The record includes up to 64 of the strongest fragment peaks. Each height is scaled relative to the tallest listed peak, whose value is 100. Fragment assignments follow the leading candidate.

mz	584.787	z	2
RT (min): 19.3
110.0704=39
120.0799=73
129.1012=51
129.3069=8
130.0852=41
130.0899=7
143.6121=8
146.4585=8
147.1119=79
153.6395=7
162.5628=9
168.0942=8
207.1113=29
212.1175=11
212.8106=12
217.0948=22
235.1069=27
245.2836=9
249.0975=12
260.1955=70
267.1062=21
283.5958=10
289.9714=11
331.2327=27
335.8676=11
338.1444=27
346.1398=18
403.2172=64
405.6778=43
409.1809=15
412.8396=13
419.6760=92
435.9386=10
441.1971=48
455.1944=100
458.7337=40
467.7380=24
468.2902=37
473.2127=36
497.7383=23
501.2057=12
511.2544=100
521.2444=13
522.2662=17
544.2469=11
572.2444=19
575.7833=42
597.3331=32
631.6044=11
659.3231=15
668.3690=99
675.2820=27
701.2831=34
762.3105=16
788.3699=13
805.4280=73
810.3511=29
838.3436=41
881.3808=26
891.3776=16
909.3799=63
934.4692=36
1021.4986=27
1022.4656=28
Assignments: 147.1119: y_1; 260.1955: y_2; 331.2327: y_3; 468.2902: y_4; 597.3331: y_5; 668.3690: y_6; 805.4280: y_7; 403.2172: y_7^2; 934.4692: y_8; 467.7380: y_8^2; 1021.4986: y_9; 511.2544: y_9^2; 235.1069: b_2; 501.2057: b_4; 572.2444: b_5; 701.2831: b_6; 838.3436: b_7; 419.6760: b_7^2; 909.3799: b_8; 455.1944: b_8^2; 1022.4656: b_9; 129.1012: y_1-18; 130.0852: y_1-17; 458.7337: y_8-18^2; 217.0948: b_2-18; 346.1398: b_3-18; 891.3776: b_8-18; 207.1113: a_2; 473.2127: a_4; 544.2469: a_5; 810.3511: a_7; 881.3808: a_8; 575.7833: precursor-18^2; 249.0975: internal EH-18; 267.1062: internal EH; 338.1444: internal EHA; 409.1809: internal AEHA; 110.0704: immonium H; 120.0799: immonium F
Proposed peptides:
* FSEHAEHALK | 0.99
Mods: none; Chemical formula: C52H77N15O16; Theoretical neutral mass: 1167.5673 Da; Share of listed intensity explained: 82%; Protein: UspA domain protein (Fjoh_1627, A5FJF6); Protein's organism: Flavobacterium johnsoniae; Residues whose order the peaks leave open: none

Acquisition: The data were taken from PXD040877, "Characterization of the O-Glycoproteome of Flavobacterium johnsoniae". Biological source: Flavobacterium johnsoniae UW101. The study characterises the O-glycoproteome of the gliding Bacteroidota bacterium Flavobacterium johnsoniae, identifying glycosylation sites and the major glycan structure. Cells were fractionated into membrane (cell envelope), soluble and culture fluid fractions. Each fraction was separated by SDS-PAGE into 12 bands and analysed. Conditions of this sample: strain: UW101; material: soluble fraction; extract: SDS-PAGE gel bands, trypsin digest. Proteins were digested with trypsin. Instrument used: Orbitrap Fusion Lumos.